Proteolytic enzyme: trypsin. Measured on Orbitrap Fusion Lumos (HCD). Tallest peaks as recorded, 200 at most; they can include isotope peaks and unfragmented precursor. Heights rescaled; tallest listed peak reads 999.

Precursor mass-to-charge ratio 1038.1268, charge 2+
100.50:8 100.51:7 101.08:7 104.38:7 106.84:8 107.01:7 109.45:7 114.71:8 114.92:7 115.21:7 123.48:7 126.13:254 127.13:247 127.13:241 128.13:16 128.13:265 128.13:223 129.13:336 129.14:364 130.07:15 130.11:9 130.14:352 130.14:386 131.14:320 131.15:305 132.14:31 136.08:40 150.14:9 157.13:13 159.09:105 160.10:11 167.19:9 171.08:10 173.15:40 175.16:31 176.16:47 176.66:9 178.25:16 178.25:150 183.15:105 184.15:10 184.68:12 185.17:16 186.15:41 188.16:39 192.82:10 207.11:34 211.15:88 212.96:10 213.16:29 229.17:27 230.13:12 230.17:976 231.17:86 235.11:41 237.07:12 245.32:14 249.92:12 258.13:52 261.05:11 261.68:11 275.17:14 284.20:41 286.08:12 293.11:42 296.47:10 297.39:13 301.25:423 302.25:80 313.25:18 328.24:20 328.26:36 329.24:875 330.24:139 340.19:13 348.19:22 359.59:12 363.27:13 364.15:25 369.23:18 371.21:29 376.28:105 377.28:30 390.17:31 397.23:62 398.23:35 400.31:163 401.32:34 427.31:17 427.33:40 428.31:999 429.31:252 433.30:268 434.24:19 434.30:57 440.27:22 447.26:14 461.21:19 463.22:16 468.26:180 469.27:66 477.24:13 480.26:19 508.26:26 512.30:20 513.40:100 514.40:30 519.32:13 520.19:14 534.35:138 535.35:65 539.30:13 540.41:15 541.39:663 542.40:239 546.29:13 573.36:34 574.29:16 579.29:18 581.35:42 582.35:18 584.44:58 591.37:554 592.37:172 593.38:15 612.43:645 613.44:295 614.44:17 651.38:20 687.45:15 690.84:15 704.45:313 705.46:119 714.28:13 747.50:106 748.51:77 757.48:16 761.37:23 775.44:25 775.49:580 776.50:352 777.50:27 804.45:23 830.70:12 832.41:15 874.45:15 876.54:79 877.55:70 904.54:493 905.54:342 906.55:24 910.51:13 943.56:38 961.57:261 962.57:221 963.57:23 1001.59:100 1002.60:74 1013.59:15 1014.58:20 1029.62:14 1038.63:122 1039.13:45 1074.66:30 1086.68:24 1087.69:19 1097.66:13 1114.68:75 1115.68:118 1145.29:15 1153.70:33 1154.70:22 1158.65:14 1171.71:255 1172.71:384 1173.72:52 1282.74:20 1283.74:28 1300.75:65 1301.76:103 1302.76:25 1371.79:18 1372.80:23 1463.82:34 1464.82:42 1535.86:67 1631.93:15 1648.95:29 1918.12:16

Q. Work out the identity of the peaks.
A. 376.28 -> y1; 433.30 -> y2; 534.35 -> y3; 591.37 -> y4; 704.45 -> y5; 961.57 -> y7; 1074.66 -> y8; 1171.71 -> y9; 1463.82 -> y11; 329.24 -> b1; 428.31 -> b2; 541.39 -> b3; 612.43 -> b4; 775.49 -> b5; 904.54 -> b6; 1001.59 -> b7; 1114.68 -> b8; 1300.75 -> b9; 1371.79 -> b10; 573.36 -> y4-18; 943.56 -> y7-18; 1153.70 -> y9-18; 757.48 -> b5-18; 1282.74 -> b9-18; 301.25 -> a1; 400.31 -> a2; 513.40 -> a3; 584.44 -> a4; 747.50 -> a5; 876.54 -> a6; 1086.68 -> a8; 1029.62 -> parent-17(2+); 183.15 -> int. PI-28; 185.17 -> int. VI-28; 207.11 -> int. AY-28; 211.15 -> int. PI; 213.16 -> int. VI; 230.13 -> int. WA-28; 235.11 -> int. AY; 258.13 -> int. WA; 284.20 -> int. VIA; 293.11 -> int. YE; 340.19 -> int. EPI; 348.19 -> int. IAY; 364.15 -> int. AYE; 371.21 -> int. IWA; 390.17 -> int. YEP; 397.23 -> int. PIW; 447.26 -> int. VIAY; 461.21 -> int. AYEP; 468.26 -> int. PIWA; 477.24 -> int. IAYE; 581.35 -> int. PIWAI; 136.08 -> immonium Y; 159.09 -> immonium W; 230.17 -> intact tag; 126.13 -> reporter; 127.13 -> reporter; 127.13 -> reporter; 128.13 -> reporter; 128.13 -> reporter; 128.13 -> reporter; 129.13 -> reporter; 129.14 -> reporter; 130.14 -> reporter; 130.14 -> reporter; 131.14 -> reporter; 131.15 -> reporter; 132.14 -> reporter iso1; 160.10 -> immonium W iso1; 184.15 -> int. PI-28 iso1; 231.17 -> intact tag iso1; 302.25 -> a1 iso1; 330.24 -> b1 iso1; 377.28 -> y1 iso1; 398.23 -> int. PIW iso1; 401.32 -> a2 iso1; 429.31 -> b2 iso1; 434.30 -> y2 iso1; 469.27 -> int. PIWA iso1; 514.40 -> a3 iso1; 535.35 -> y3 iso1; 542.40 -> b3 iso1; 582.35 -> int. PIWAI iso1; 592.37 -> y4 iso1; 593.38 -> y4 iso2; 613.44 -> b4 iso1; 614.44 -> b4 iso2; 705.46 -> y5 iso1; 748.51 -> a5 iso1; 776.50 -> b5 iso1; 777.50 -> b5 iso2; 877.55 -> a6 iso1; 905.54 -> b6 iso1; 906.55 -> b6 iso2; 962.57 -> y7 iso1; 963.57 -> y7 iso2; 1002.60 -> b7 iso1; 1087.69 -> a8 iso1; 1154.70 -> y9-18 iso1; 1283.74 -> b9-18 iso1; 1301.76 -> b9 iso1; 1302.76 -> b9 iso2; 1372.80 -> b10 iso1; 1464.82 -> y11 iso1

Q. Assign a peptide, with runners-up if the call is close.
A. (tmt)-VVIAYEPIWAIGTGK(tmt) (confidence 0.99)

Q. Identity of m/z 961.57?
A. The m/z 961.57 peak is y7, meaning the last 7 residues (WAIGTGK), charge 1+.

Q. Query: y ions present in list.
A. y1, y2, y3, y4, y5, y7, y8, y9 and y11.

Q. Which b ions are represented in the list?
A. b1, b2, b3, b4, b5, b6, b7, b8, b9 and b10.

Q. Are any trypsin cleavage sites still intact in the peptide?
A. The peptide contains none.